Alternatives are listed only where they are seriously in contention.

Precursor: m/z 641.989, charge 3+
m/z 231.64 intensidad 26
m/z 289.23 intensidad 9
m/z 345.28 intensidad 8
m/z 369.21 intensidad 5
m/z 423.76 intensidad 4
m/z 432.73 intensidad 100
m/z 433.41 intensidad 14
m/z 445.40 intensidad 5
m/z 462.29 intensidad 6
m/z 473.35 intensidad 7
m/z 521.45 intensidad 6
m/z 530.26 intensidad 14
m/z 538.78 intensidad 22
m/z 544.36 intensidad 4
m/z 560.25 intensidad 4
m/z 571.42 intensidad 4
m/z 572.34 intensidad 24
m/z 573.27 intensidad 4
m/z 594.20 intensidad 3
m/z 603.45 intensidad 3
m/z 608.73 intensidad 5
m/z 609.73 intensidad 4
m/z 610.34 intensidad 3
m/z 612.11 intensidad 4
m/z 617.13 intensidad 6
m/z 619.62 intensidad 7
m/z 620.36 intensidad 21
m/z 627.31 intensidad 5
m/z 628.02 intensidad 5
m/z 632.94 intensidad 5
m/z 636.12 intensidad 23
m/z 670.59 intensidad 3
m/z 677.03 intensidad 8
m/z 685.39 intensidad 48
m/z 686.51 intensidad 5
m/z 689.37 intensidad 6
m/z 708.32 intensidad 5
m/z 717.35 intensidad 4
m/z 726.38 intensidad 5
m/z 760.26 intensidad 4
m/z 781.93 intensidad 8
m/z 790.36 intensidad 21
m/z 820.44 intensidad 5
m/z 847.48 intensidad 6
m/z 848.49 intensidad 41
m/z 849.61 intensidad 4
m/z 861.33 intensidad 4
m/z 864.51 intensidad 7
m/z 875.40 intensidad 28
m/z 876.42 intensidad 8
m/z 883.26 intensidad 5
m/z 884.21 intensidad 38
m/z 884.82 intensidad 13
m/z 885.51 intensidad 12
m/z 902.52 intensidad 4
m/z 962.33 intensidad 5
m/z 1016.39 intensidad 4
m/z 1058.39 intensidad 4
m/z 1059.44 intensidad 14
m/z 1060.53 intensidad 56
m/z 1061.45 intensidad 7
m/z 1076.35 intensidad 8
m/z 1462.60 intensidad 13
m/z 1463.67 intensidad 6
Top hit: [TMT6plex]-DQVIYPDSAEDMRR
Estimated confidence: confident, 99%
Modifications: a TMT 6/10/11-plex tag on the N-terminus
Elemental formula: C78[13C]4H131N22[15N]O28S
Share of listed intensity explained: 72%
Bond coverage: 8 of 13
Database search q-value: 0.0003
Protein match: ATP-binding cassette sub-family D member 1 (Abcd1, P48410)
Protein positions: 555-568
Interpreted peaks: 462.29 -> y3 +MRR; 231.64 -> y3++; 864.51 -> y7; 432.73 -> y7++; 1076.35 -> y9 +PD; 538.78 -> y9++; 620.36 -> y10++ +Y; 677.03 -> y11++ +I; 726.38 -> y12++ +V; 790.36 -> y13++ +Q; 345.28 -> b1 +[TMT6plex]-D; 473.35 -> b2 +Q; 572.34 -> b3 +V; 685.39 -> b4 +I; 848.49 -> b5 +Y; 1060.53 -> b7 +PD; 1462.60 -> b11; 875.40 -> b13++ +MR; 560.25 -> y4-NH3; 689.37 -> y5-NH3; 760.26 -> y6-NH3; 423.76 -> y7-H2O++; 1059.44 -> y9-NH3; 717.35 -> y12-H2O++; 544.36 -> a3; 820.44 -> a5; 289.23 -> y4++ or y7+++; 636.12 -> prec-H2O+++; 573.27 -> b3 iso1; 686.51 -> b4 iso1; 849.61 -> b5 iso1; 1061.45 -> b7 iso1; 1463.67 -> b11 iso1

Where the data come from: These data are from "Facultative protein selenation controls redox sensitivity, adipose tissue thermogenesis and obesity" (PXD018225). Organism: Mus musculus. The peptides result from digestion with trypsin. The instrument in this experiment was LTQ Orbitrap Velos; ions were fragmented by CID. Fragments were measured at unit resolution, so match them within 0.5 m/z.